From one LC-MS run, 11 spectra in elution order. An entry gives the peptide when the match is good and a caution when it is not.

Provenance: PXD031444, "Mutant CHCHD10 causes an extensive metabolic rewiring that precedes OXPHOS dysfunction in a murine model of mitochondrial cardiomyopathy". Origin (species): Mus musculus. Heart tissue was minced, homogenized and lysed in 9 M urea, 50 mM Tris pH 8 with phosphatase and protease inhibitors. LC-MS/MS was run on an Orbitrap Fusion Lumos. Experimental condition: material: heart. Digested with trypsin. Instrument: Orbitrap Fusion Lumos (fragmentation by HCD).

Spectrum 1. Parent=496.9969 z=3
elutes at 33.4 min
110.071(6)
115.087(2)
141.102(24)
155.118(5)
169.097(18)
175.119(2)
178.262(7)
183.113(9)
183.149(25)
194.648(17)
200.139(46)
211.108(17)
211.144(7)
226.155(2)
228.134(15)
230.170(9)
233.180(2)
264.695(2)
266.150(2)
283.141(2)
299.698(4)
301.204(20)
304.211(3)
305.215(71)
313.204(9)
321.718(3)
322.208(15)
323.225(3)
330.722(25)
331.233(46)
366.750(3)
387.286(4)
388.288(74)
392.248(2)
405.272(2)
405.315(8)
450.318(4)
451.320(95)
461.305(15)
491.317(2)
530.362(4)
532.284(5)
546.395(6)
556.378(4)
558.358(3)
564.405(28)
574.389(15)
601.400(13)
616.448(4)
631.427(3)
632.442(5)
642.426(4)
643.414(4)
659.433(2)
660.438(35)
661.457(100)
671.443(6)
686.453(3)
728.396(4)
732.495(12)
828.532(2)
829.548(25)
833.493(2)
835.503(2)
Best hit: NLK(+304.21)PAPIK(+304.21)
Conf.: high
Chemical formula: C57[13C]14H123N13[15N]4O16; Precursor error: +0.3 ppm; Backbone bonds with an ion: 6 of 7; Precursor neutral mass: 1487.969 Da
Identified fragments:
661.457 y3
451.320 y1
305.215 intact tag
331.233 y3^2+
200.139 a2
660.438 b3
564.405 y2
829.548 y5
330.722 b3^2+
183.149 internal PI-CO
141.102 internal PA-CO
169.097 internal PA
211.108 b2-NH3
228.134 b2
322.208 b3-NH3^2+
601.400 internal K(+304.21)PA
732.495 y4
211.144 internal PI
546.395 y2-H2O
632.442 a3
530.362 internal K(+304.21)P
642.426 b3-H2O
643.414 b3-NH3
321.718 b3-H2O^2+
631.427 y6^2+
366.750 y4^2+
491.317 prec-NH3^3+
266.150 internal PAP
828.532 b5

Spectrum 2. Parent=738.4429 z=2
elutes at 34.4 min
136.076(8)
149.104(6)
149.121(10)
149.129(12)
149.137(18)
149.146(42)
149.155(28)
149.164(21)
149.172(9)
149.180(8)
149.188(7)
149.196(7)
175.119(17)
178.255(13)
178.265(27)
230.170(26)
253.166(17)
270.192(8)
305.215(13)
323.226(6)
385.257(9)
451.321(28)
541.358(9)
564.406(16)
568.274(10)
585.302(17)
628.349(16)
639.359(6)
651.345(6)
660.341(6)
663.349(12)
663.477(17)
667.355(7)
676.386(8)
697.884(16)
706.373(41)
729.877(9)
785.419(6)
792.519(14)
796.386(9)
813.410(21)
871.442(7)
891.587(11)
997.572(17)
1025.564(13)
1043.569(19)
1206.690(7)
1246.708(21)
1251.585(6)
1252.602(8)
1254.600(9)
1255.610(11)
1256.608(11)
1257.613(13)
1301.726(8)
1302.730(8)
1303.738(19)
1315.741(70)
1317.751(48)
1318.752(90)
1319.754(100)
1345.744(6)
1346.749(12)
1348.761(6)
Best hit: IREGEVEVLK(+304.21)
Conf.: high
Chemical formula: C59[13C]7H115N15[15N]2O20; Precursor error: +2.2 ppm; Backbone bonds with an ion: 6 of 9; Precursor neutral mass: 1474.871 Da
Identified fragments:
451.321 y1
813.410 b7
997.572 a9
663.477 y3
253.166 b2-NH3
585.302 b5
564.406 y2
792.519 y4
305.215 intact tag
1025.564 b9
891.587 y5
568.274 b5-NH3
796.386 b7-NH3
270.192 b2
1206.690 y8
785.419 a7

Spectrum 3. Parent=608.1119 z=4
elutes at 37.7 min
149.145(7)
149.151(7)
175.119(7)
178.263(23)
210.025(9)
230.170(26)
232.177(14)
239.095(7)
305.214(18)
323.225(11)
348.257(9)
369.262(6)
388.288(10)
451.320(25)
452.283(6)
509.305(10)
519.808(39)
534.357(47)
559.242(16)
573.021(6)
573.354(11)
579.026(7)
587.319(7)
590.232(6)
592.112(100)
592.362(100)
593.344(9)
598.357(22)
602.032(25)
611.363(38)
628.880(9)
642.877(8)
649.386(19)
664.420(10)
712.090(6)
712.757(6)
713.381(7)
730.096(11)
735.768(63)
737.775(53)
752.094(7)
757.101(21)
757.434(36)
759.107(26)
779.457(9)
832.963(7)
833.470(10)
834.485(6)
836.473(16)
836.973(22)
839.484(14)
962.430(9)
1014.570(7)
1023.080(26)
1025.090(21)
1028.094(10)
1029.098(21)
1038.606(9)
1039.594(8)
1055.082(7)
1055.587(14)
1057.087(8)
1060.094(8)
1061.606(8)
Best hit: (+304.21)-K(+304.21)GEDFVK(+304.21)N(+0.98)M(+15.99)K(+304.21)
Conf.: high
Chemical formula: C84[13C]28H185N17[15N]8O30S; Precursor error: +1.8 ppm; Backbone bonds with an ion: 7 of 9; Precursor neutral mass: 2428.418 Da
Identified fragments:
592.362 prec-CH4SO^4+ M+1
592.112 prec-CH4SO^4+
534.357 y2-CH4SO
519.808 b4^2+
611.363 b8^3+
451.320 y1
598.357 y2
649.386 y3-CH4SO
305.214 intact tag
573.354 b7^3+ M+1
593.344 b5^2+
1038.606 b4
642.877 b6^2+
713.381 y3
369.262 b1^2+
573.021 b7^3+

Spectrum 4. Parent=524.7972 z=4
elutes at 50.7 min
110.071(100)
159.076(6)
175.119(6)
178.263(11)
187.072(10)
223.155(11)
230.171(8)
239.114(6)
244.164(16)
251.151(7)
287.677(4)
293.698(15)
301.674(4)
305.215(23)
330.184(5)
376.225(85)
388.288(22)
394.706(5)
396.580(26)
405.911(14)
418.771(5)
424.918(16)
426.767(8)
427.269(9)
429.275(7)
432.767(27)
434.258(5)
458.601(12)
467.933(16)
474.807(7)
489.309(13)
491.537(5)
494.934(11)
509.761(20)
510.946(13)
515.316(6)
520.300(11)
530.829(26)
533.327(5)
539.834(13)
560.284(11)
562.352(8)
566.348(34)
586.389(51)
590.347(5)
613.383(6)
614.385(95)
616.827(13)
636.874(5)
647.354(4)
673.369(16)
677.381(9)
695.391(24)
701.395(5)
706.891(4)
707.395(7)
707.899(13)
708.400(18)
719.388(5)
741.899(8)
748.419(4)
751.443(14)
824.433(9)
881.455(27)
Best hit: (+304.21)-N(-17.03)LVHIITHGEEK(+304.21)D
Conf.: medium
Precursor neutral mass: 2095.160 Da
Identified fragments:
110.071 H immonium
614.385 b3
376.225 b4^2+
586.389 a3
566.348 y2
432.767 b5^2+
881.455 y5
530.829 b7-H2O^2+
695.391 y3
305.215 intact tag
509.761 y6^2+
673.369 y9^2+
467.933 b10^3+
424.918 b9^3+
405.911 b8^3+
751.443 b4
616.827 y8^2+
539.834 b7^2+
510.946 b11^3+
489.309 b6^2+
520.300 prec-H2O^4+
223.155 internal HI-CO
560.284 y7^2+
494.934 y10^3+
187.072 internal GE
677.381 y3-H2O
824.433 y4
741.899 y10^2+
562.352 internal EK(+304.21)
251.151 internal HI
239.114 internal TH
515.316 b2
159.076 internal GE-CO
636.874 b9^2+
701.395 b10^2+
748.419 internal GEEK(+304.21)

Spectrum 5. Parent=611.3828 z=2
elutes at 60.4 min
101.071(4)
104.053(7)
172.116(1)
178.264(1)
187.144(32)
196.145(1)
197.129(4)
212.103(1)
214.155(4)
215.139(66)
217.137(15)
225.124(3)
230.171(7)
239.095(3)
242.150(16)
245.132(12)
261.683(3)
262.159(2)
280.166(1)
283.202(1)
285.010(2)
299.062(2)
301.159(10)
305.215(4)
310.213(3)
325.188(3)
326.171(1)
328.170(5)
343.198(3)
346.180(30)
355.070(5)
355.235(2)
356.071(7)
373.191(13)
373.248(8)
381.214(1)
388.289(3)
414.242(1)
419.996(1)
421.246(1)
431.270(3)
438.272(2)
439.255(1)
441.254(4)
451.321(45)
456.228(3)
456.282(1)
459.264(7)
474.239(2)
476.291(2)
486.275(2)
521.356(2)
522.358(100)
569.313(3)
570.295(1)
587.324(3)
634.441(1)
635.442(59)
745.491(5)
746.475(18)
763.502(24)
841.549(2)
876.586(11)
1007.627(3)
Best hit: TLMLQIAK(+304.21)
Conf.: high
Chemical formula: C49[13C]7H101N11[15N]2O14S; Precursor error: +1.9 ppm; Backbone bonds with an ion: 6 of 7; Precursor neutral mass: 1220.751 Da
Identified fragments:
522.358 y2
215.139 b2
635.442 y3
451.321 y1
187.144 a2
346.180 b3
763.502 y4
746.475 y4-NH3
242.150 internal LQ
217.137 internal LM-CO
373.191 internal MLQ
245.132 internal LM
876.586 y5
104.053 M immonium
459.264 b4
745.491 y4-H2O
328.170 b3-H2O
101.071 Q immonium
441.254 b4-H2O
197.129 b2-H2O
305.215 intact tag
214.155 internal LQ-CO
569.313 b5-H2O
587.324 b5
431.270 a4
1007.627 y6
355.235 internal LQI
486.275 internal LMLQ
570.295 b5-NH3

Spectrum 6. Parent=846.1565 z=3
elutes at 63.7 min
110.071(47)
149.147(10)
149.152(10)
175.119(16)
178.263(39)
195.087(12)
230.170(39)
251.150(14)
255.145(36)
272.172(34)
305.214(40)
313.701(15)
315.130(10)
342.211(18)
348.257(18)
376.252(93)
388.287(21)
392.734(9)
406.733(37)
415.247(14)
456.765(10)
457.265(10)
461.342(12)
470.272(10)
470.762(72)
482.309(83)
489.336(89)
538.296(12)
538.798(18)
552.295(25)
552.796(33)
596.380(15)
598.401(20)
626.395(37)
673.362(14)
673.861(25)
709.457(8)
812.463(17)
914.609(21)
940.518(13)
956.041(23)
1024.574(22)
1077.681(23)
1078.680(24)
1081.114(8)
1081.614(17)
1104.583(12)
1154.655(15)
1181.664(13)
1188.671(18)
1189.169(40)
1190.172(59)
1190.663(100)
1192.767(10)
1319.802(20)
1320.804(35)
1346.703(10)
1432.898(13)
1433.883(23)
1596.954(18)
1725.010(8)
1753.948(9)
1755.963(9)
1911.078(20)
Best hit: unidentified
Precursor neutral mass: 2535.448 Da

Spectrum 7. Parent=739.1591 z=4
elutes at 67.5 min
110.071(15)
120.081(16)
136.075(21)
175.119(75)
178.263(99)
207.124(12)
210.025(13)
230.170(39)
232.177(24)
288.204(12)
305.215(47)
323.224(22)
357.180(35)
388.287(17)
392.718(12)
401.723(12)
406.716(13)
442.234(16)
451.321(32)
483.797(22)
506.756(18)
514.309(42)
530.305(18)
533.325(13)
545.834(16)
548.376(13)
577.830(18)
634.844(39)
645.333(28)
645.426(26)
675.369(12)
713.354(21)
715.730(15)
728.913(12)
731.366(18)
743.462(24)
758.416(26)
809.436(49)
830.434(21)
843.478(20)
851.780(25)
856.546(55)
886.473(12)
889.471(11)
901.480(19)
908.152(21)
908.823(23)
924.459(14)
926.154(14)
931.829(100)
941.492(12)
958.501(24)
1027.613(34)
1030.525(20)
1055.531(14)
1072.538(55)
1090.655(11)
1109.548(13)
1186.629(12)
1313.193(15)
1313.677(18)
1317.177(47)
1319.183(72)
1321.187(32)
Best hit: (+304.21)-WK(+304.21)DDDISQK(+304.21)DMYNIIR with an M+1 precursor
Conf.: fairly high
Chemical formula: C113[13C]21H213N27[15N]6O38S; Backbone bonds with an ion: 5 of 15; Precursor neutral mass: 2952.607 Da (M+1 peak)
Identified fragments:
175.119 y1
809.436 y6
305.215 intact tag
634.844 b5^2+
136.075 Y immonium
924.459 y7
288.204 y2

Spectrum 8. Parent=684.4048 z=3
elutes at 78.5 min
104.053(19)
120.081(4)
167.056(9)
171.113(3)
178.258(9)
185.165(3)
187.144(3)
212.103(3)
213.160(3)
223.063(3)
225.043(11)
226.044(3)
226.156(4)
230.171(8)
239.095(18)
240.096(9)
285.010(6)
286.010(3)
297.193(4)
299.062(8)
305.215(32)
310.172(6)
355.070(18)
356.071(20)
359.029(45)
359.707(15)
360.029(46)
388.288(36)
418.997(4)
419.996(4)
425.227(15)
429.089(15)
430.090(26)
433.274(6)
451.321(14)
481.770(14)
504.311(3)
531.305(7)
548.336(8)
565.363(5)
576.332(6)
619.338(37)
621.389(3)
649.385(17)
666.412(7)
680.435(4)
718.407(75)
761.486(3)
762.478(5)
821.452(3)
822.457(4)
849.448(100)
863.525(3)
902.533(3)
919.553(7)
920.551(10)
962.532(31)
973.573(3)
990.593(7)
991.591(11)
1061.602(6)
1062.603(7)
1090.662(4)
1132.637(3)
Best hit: (+304.21)-QADVMIVAGT(-18.01)LTNK(+304.21)
Conf.: fairly high
Chemical formula: C78[13C]14H157N19[15N]4O26S; Precursor error: +9.0 ppm; Backbone bonds with an ion: 11 of 13; Precursor neutral mass: 2050.193 Da
Identified fragments:
849.448 b5
718.407 b4
619.338 b3
305.215 intact tag
962.532 b6
104.053 M immonium
649.385 y3-NH3
451.321 y1
548.336 y2-NH3
919.553 y6
666.412 y3
1062.603 b7 M+1
990.593 y7
433.274 b1
1061.602 b7
565.363 y2
171.113 internal VA
821.452 a5
504.311 b2
902.533 y6-NH3
761.486 y4-H2O
973.573 y7-NH3
1132.637 b8
185.165 internal IV-CO
213.160 internal IV
212.103 internal AGT(-18.01)

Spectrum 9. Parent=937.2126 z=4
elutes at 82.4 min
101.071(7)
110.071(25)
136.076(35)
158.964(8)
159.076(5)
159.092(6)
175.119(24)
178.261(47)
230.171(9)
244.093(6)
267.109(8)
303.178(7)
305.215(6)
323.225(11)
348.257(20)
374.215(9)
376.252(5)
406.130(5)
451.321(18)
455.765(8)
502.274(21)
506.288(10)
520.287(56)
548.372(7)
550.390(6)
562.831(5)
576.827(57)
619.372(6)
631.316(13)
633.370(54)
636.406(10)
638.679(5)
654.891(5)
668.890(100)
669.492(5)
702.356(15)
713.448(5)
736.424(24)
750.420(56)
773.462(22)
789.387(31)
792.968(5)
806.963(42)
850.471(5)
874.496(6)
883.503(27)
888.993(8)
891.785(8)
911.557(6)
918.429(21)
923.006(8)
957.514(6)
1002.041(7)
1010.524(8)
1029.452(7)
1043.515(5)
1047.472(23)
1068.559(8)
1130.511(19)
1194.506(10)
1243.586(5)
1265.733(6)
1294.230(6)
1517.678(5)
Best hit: (+304.21)-AFIHHELLAYLYSSADQSSLM(+15.99)EESAEQAQR with an M+1 precursor
Conf.: high
Chemical formula: C157[13C]7H251N41[15N]2O55S; Backbone bonds with an ion: 21 of 29; Precursor neutral mass: 3744.821 Da (M+1 peak)
Identified fragments:
668.890 b9^2+
576.827 b7^2+
520.287 b6^2+
750.420 b10^2+
633.370 b8^2+
806.963 b11^2+
136.076 Y immonium
789.387 y7
110.071 H immonium
175.119 y1
1047.472 y9
773.462 b4
502.274 y4
918.429 y8
348.257 a1
1130.511 y10-CH4SO
702.356 y6
631.316 y5
636.406 b3
1194.506 y10
374.215 y3
455.765 b5^2+
923.006 b13-H2O^2+
1068.559 b16^2+
267.109 internal HE
303.178 y2
101.071 Q immonium
1002.041 b15-H2O^2+
1029.452 y9-H2O
1265.733 b8
305.215 intact tag
244.093 internal DQ
376.252 b1
1243.586 y11-CH4SO
406.130 internal M(+15.99)EE
159.076 internal SA

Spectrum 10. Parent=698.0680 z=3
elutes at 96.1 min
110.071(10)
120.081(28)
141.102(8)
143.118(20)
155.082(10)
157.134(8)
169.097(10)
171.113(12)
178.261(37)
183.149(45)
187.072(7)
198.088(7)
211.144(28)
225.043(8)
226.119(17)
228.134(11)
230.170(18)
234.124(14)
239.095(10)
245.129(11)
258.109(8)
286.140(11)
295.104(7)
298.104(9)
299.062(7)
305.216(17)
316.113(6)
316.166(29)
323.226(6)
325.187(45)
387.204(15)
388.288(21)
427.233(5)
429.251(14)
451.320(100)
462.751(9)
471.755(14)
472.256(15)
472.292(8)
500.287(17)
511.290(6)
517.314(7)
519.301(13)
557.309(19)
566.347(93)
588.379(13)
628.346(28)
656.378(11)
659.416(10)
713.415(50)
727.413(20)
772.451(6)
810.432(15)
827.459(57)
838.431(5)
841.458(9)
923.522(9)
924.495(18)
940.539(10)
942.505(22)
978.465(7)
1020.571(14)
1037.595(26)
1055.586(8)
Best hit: APFALQVNTLPLNFDK(+304.21)
Conf.: high
Chemical formula: C92[13C]7H155N21[15N]2O26; Precursor error: +6.3 ppm; Backbone bonds with an ion: 14 of 15; Precursor neutral mass: 2091.182 Da
Identified fragments:
451.320 y1
566.347 y2
827.459 y4
713.415 y3
183.149 internal LP-CO
325.187 internal PLN
316.166 b3
211.144 internal LP
628.346 b6
120.081 F immonium
1037.595 y6
942.505 b9
727.413 b7
557.309 internal PFALQ
924.495 b9-H2O
500.287 b5
305.216 intact tag
387.204 b4
472.256 internal PLNF
810.432 y4-NH3
1020.571 y6-NH3
429.251 internal PFAL
519.301 y6^2+
656.378 internal PFALQV
228.134 internal QV
245.129 internal PF
169.097 b2
940.539 y5
923.522 y5-NH3
841.458 b8
472.292 a5
141.102 a2
1055.586 b10

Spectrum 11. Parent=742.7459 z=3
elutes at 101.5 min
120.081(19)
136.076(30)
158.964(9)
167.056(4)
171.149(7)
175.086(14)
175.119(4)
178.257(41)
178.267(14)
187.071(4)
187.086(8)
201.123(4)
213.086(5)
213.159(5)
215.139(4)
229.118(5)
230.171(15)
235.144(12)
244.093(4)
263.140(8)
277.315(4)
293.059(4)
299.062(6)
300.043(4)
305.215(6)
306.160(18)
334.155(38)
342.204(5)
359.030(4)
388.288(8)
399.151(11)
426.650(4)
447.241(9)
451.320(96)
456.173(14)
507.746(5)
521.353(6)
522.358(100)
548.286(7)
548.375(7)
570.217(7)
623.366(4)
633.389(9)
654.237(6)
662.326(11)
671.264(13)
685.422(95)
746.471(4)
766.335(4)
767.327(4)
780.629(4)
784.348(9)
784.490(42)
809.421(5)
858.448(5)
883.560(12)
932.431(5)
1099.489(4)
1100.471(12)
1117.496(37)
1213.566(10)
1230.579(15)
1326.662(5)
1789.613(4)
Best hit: FWITNGPDADILVVYAK(+304.21)
Conf.: high
Chemical formula: C100[13C]7H161N21[15N]2O28; Precursor error: +4.6 ppm; Backbone bonds with an ion: 11 of 16; Precursor neutral mass: 2225.216 Da
Identified fragments:
522.358 y2
451.320 y1
685.422 y3
784.490 y4
334.155 b2
1117.496 b10
136.076 Y immonium
120.081 F immonium
306.160 a2
1230.579 b11
883.560 y5
235.144 internal VY-CO
1100.471 b10-NH3
399.151 internal PDAD
662.326 b5
447.241 b3
263.140 internal VY
548.286 b4
305.215 intact tag
213.086 internal PD
229.118 internal DI
213.159 internal LV
342.204 internal DIL
1099.489 b10-H2O
215.139 internal IT
201.123 internal DI-CO
187.071 internal DA